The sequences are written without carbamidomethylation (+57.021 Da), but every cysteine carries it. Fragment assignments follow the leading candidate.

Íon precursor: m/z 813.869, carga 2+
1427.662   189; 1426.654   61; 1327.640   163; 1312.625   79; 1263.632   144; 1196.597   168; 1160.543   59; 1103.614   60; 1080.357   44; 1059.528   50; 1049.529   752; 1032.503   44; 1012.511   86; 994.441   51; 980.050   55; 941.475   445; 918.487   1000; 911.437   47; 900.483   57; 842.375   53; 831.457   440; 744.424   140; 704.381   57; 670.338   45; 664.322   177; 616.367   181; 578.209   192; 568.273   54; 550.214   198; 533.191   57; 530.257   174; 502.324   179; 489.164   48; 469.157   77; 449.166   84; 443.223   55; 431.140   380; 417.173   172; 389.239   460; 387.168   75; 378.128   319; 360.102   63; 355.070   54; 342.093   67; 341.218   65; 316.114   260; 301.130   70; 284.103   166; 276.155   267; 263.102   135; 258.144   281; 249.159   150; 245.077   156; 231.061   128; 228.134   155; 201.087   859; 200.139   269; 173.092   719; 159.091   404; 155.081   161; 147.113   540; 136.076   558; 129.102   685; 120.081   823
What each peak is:
- F immonium, 120.081
- y1-H2O, 129.102
- y1, 147.113
- a2, 173.092
- int NI-CO, 200.139
- b2, 201.087
- int NI, 228.134
- int DD, 231.061
- int ED, 245.077
- y2-H2O, 258.144
- int DF, 263.102
- y2, 276.155
- b3, 316.114
- int NIL, 341.218
- int EDD-H2O, 342.093
- int EDD, 360.102
- int DDF, 378.128
- y3, 389.239
- int SSQN, 417.173
- b4, 431.140
- int SQNI, 443.223
- y4, 502.324
- a5, 550.214
- b5, 578.209
- y5, 616.367
- y6, 744.424
- y7, 831.457
- y8-H2O, 900.483
- y8, 918.487
- y9-NH3, 1032.503
- y9, 1049.529
- y10, 1196.597
- y12, 1426.654
Possible identities:
  AEDDFMSSQNILEK (high, 99%)
PTMs: none
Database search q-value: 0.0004
Protein: VWFD domain-containing protein (A0A8C2NQE2)
Location: 491-504
Order taken from the database: A1-E2

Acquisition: The biological material was derived from Capra hircus. Recorded for this sample: material: rumen fluid. For digestion, trypsin was used. Run on Q Exactive HF.